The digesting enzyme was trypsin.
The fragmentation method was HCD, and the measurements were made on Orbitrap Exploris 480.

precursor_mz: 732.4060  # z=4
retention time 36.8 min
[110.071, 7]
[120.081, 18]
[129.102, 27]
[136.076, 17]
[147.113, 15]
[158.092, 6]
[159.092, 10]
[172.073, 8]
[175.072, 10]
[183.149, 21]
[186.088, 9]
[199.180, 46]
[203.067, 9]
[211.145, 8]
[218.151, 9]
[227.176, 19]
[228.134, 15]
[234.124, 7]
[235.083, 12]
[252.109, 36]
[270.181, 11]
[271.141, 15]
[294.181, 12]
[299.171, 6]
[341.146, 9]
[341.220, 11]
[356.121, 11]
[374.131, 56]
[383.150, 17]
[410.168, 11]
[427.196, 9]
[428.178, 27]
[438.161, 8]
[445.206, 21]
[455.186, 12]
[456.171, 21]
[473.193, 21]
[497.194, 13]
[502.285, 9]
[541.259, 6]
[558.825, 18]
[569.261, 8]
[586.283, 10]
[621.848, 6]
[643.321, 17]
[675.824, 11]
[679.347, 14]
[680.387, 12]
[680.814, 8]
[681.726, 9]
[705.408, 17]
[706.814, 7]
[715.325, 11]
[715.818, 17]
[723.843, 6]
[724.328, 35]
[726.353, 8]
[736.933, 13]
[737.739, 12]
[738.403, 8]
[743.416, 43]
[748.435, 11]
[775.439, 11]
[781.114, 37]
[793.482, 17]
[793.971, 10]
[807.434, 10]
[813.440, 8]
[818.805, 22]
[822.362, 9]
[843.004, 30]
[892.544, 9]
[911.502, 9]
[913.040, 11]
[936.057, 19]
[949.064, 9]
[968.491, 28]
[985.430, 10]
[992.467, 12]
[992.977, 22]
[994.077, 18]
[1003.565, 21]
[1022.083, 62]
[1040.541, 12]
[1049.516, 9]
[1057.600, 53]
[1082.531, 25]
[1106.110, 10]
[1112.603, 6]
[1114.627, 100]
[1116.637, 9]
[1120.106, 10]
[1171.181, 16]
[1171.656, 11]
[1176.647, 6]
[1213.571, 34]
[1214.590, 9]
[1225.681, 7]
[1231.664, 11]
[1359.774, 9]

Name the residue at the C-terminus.
Lysine, K.

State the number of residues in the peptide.
Peptide length = 29 residues.

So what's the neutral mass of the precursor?
It is 2925.595 Da, since (m/z − 1.00728) × 4 gives that value.

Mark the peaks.
129.102 (y1-H2O), 147.113 (y1), 158.092 (int. NA-CO), 172.073 (int. NG), 175.072 (a2), 183.149 (int. LP-CO), 186.088 (int. NA), 199.180 (int. II-CO), 203.067 (b2), 211.145 (int. LP), 218.151 (y2), 227.176 (int. II), 228.134 (int. IN), 270.181 (int. GVI), 271.141 (int. NGV), 299.171 (int. INA), 341.220 (int. IIN), 356.121 (b4-H2O), 374.131 (b4), 445.206 (a5), 455.186 (b5-H2O), 456.171 (b5-NH3), 473.193 (b5), 502.285 (y10++), 558.825 (y11++), 569.261 (b6-NH3), 586.283 (b6), 679.347 (y7), 680.387 (y13++), 681.726 (y20+++), 705.408 (y21+++), 736.933 (y14++), 743.416 (y22+++), 781.114 (y23+++), 793.482 (y15++), 807.434 (y8), 818.805 (y24+++), 843.004 (y16++), 892.544 (y17++), 936.057 (y18++), 1003.565 (y10), 1022.083 (y20++), 1057.600 (y21++), 1106.110 (y22-NH3++), 1114.627 (y22++), 1116.637 (y11), 1171.181 (y23++), 1231.664 (y12), 1359.774 (y13)

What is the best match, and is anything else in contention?
DSNGVIINAGDSVVLIKDLPVKGSSMVAK
Estimated confidence: 99%

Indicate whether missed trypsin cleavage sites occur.
Missed after K17 and K22; count 2.